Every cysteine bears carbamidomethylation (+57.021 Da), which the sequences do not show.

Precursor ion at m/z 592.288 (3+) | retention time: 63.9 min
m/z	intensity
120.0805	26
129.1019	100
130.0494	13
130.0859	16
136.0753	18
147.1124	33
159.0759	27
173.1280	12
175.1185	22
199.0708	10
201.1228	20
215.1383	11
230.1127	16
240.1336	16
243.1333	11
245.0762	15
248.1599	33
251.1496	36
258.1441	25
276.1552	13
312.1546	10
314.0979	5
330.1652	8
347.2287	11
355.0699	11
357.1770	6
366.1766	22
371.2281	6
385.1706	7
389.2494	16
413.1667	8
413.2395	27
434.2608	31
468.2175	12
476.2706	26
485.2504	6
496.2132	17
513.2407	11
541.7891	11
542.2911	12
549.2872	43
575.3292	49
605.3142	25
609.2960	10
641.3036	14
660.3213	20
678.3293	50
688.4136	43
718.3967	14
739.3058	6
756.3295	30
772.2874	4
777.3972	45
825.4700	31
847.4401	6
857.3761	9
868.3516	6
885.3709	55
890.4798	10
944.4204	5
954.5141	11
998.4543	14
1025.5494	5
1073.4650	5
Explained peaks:
- 129.1019: y1-18
- 885.3709: b7
- 678.3293: y6
- 777.3972: y7
- 549.2872: y5
- 251.1496: b2
- 147.1124: y1
- 248.1599: y2
- 434.2608: y4
- 756.3295: b6
- 120.0805: F immonium
- 366.1766: b3
- 660.3213: y6-18
- 201.1228: internal VT
- 130.0859: y1-17
- 245.0762: internal DE
- 998.4543: b8
- 641.3036: b5
- 173.1280: internal VT-28
- 243.1333: internal EI
- 513.2407: b4
- 215.1383: internal EI-28
- 347.2287: y3
- 890.4798: y8
- 857.3761: a7
- 739.3058: b6-17
- 868.3516: b7-17
- 485.2504: a4
Candidate peptides: {"LHDFQDEIVEN(+0.98)SVTK": 0.99}
Chemical formula: C77H119N19O29
Calculated mass: 1773.8421 Da
Bonds covered: 13 of 14
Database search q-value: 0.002
Measured neutral mass: 1773.842 Da

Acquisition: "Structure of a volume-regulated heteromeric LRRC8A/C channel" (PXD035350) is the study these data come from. The study's record names Homo sapiens and Mus musculus. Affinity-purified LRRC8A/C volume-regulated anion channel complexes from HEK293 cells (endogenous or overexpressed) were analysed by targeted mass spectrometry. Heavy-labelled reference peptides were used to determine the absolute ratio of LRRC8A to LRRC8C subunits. Digested with trypsin. Mass spectrometer: Orbitrap Exploris 480.